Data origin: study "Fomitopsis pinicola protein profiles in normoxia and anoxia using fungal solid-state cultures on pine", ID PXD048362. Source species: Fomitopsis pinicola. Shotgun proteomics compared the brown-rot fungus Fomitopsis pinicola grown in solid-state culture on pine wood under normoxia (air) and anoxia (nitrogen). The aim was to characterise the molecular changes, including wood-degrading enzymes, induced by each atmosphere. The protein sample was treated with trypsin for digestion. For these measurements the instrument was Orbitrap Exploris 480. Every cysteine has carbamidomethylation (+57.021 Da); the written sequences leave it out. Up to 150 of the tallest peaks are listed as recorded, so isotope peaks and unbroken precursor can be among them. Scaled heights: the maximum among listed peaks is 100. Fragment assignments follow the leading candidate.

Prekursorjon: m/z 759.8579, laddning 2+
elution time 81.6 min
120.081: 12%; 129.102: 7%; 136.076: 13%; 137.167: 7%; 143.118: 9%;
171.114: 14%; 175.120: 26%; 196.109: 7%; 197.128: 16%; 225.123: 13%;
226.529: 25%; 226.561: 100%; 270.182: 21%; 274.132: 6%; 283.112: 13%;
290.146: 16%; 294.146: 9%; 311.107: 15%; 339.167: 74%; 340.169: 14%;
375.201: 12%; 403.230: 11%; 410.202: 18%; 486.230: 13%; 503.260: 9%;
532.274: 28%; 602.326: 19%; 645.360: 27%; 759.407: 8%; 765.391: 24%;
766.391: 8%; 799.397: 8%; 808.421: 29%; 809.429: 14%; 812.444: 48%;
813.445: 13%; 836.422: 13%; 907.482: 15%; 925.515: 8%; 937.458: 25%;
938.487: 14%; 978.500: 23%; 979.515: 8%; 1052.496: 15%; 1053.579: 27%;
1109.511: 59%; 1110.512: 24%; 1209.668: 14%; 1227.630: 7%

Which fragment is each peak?
imm(Y) 136.076
y1 175.120
a2 197.128
b2 225.123
y2 290.146
b3 339.167
b3 iso1 340.169
y3 403.230
b4 410.202
y4 532.274
y5 645.360
y6 808.421
y6 iso1 809.429
y7 937.458
y8 1052.496
y9 1109.511
y9 iso1 1110.512

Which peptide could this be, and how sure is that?
(pyro)-QLNAGDEYIELDR (confident, 99%)
Looks chimeric with: VAVVTGGGSGIGTMIAAAYVQNGGK (3+, m/z 760.07): b2 171.114, b3 270.182, y4 375.201, y5 503.260, y6 602.326, y7 765.391, y8 836.422, y10 978.500